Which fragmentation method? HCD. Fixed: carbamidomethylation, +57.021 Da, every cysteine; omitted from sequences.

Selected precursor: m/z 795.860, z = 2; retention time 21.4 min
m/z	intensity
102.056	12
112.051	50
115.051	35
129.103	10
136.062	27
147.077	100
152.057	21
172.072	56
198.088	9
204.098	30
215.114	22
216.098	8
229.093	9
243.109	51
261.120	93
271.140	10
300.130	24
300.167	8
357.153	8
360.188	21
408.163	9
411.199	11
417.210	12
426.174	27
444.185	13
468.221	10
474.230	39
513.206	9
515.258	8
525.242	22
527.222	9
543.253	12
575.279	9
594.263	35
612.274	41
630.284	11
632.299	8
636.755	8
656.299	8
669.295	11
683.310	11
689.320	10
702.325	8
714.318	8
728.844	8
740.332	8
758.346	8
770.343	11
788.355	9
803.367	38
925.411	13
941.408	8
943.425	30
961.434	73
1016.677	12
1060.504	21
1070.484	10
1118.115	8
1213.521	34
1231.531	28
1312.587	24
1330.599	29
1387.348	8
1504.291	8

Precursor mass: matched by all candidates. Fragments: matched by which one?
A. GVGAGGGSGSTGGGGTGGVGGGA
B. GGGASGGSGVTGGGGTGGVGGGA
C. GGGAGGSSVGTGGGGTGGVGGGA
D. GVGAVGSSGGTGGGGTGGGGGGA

Candidate C, GGGAGGSSVGTGGGGTGGVGGGA. Ion types: b and y; matched: 14 for A, 18 for B, 22 for C and 4 for D.

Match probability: 0.99
Peak assignments: 115.051 b2; 147.077 y2; 172.072 b3; 198.088 int(GTG-18); 204.098 y3; 215.114 a4; 216.098 int(GTG); 229.093 int(GGGG); 243.109 b4; 261.120 y4; 271.140 int(GGVG); 300.130 b5; 357.153 b6; 360.188 y5; 417.210 y6; 426.174 b7-18; 444.185 b7; 474.230 y7; 513.206 b8-18; 575.279 y8; 612.274 b9-18; 630.284 b9; 632.299 y9; 669.295 b10-18; 689.320 y10; 770.343 b11-18; 788.355 b11; 803.367 y12; 941.408 b14-18; 943.425 y14-18; 961.434 y14; 1060.504 y15; 1213.521 b18-18; 1231.531 b18; 1312.587 b19-18; 1330.599 b19